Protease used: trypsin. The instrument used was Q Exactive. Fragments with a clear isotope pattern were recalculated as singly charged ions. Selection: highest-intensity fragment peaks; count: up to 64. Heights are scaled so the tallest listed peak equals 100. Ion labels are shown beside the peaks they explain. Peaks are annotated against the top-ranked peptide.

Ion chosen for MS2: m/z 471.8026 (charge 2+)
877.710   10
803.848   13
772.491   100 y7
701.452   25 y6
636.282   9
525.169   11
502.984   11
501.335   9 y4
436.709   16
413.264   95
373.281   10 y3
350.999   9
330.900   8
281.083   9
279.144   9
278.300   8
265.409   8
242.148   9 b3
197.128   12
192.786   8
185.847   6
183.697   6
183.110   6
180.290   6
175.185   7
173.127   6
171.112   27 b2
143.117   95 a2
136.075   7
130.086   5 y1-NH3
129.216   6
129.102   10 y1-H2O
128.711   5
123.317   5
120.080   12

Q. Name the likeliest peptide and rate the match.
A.
1. GLATVQILK | 0.95

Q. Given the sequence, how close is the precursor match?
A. The error is -0.3 ppm, given a calculated m/z of 471.8028.

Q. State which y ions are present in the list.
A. y3, y4, y6 and y7.

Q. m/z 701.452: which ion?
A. The ion y6 gives the peak at m/z 701.452; it corresponds to the last 6 residues (TVQILK), charge 1+.